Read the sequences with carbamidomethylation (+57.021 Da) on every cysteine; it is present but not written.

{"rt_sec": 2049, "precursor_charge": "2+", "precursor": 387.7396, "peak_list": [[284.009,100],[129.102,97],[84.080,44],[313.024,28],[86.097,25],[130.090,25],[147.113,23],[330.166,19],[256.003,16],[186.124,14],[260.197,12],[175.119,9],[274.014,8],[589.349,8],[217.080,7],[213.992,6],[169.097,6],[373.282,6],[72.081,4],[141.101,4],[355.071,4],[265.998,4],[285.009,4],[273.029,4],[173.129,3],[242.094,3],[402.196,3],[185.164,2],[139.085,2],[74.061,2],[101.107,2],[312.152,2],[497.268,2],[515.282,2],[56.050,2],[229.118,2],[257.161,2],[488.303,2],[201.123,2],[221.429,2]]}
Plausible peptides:
* GKTDLLK (0.99)
PTMs: none
Monoisotopic mass: 773.4647 Da
Intensity explained: 52%
Bond coverage: 5 of 6
Labelled peaks:
y1-H2O+ 129.102
imm K-NH3 84.080
imm L/I 86.097
y1+ 147.113
internal TDL 330.166
b2+ 186.124
y2+ 260.197
y5+ 589.349
b2-NH3+ 169.097
y3+ 373.282
b4+ 402.196
imm T 74.061
imm K 101.107
b5-H2O+ 497.268
b5+ 515.282
y4+ 488.303

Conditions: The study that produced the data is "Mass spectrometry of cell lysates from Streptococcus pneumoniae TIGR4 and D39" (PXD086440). The study covers Streptococcus pneumoniae TIGR4 and Streptococcus pneumoniae D39. Protein digestion was performed with trypsin. The spectra were recorded on Q Exactive HF.